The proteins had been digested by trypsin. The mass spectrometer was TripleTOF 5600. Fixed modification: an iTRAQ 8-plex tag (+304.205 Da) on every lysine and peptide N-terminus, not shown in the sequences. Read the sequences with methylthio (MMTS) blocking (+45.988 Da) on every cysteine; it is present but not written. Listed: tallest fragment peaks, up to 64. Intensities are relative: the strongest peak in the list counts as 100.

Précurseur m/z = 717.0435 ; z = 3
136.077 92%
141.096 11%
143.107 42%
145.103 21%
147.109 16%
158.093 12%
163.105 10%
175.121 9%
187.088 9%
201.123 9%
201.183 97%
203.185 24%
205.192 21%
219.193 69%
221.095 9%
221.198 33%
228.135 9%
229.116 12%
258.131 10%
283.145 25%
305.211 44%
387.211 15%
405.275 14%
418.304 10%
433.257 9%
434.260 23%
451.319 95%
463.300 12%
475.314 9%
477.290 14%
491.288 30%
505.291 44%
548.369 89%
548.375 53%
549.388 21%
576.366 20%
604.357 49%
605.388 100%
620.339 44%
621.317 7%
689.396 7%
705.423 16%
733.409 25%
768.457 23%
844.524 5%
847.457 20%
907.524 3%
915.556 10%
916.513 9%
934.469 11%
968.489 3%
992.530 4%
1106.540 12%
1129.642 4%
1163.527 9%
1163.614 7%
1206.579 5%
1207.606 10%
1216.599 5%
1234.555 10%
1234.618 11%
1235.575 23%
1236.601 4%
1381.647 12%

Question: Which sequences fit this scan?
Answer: WELNSGDGAFYGPK, near certain, 99%

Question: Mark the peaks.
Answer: 136.077 -> imm(Y); 305.211 -> intact tag; 451.319 -> y1; 463.300 -> a1; 491.288 -> b1; 548.369 -> y2; 605.388 -> y3; 620.339 -> b2; 705.423 -> a3; 733.409 -> b3; 768.457 -> y4; 847.457 -> b4; 1106.540 -> b7; 1216.599 -> b9-H2O; 1234.618 -> b9; 1381.647 -> b10

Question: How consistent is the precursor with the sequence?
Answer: The m/z should be 717.0440 in theory, so the error is -0.7 ppm.

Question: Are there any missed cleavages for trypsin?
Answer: None were missed.

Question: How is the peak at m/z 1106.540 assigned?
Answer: The ion b7 accounts for m/z 1106.540: the first 7 residues (WELNSGD), charge 1+.